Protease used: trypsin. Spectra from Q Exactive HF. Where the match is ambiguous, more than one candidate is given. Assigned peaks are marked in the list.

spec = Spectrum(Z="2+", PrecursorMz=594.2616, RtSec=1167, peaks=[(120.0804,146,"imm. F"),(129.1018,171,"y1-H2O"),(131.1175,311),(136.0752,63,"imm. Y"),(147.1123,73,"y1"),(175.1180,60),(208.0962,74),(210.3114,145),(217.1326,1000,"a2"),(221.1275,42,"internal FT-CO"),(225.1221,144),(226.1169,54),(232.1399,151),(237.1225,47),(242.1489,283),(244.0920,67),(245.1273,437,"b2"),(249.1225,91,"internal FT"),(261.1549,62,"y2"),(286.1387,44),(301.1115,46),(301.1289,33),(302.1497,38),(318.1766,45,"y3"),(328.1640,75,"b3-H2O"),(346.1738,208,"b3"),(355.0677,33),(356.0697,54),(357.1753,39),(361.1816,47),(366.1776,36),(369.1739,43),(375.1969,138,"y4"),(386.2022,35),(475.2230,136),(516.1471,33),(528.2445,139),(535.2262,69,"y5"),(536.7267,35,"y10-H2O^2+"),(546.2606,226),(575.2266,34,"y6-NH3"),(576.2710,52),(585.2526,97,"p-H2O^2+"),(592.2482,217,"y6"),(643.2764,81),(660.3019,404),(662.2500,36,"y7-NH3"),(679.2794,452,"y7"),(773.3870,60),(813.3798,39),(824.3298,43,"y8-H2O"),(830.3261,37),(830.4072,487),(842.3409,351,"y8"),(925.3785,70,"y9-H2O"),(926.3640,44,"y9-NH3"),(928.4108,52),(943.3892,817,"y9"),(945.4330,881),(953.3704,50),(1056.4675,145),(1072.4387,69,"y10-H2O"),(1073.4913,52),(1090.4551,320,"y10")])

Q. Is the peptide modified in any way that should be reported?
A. Yes. To be listed: carbamidomethylation on C7.

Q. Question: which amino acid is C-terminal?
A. K = lysine.

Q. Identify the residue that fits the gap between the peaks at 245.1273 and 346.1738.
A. Gap 101.0465: threonine (T), residue mass 101.0477.

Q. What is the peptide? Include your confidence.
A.
- PFTYSGC(+57.02)GGNK - confident, 99%